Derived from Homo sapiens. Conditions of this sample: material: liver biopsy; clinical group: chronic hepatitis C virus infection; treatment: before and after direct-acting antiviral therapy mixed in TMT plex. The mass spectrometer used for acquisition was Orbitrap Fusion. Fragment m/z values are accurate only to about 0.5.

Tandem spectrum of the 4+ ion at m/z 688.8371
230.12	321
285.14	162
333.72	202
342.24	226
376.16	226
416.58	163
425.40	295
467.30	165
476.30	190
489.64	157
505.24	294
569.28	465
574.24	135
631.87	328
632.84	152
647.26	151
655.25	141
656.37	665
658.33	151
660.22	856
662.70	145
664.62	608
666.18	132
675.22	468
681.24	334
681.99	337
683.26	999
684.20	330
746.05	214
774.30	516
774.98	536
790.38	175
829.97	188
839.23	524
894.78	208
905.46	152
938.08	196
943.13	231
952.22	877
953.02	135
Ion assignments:
ion	m/z
y1	376.16
y2	505.24
y4	675.22
y5	790.38
y6	905.46
y10^2	774.30
y11^2	839.23
b3	569.28
b3^2	285.14
b4	683.26
b4^2	342.24
b9^2	631.87
y11-H2O^2	829.97
y13-H3PO4^2	938.08
b4-NH3	666.18
b6-H3PO4^2	425.40
b7-H3PO4^2	489.64
b10-H3PO4^2	647.26
a4 or b13^3	655.25
y4-NH3 or y13^3	658.33
y9^2 or b11^2	746.05
p-H3PO4^4	664.62
b4 13C	684.20
Interpretation: [TMT6plex]-HSDNPS[Phospho]EEGEVK[TMT6plex]DDGLEK[TMT6plex] - 0.99
Molecular formula: C104[13C]12H186N26[15N]3O45P
Calculated mass: 2751.3209 Da
Mass error: -0.6 ppm
Cleavages seen: 10 of 17
Order not shown by the fragments: H1-D3, P5-E7, E10-K12, G15-L16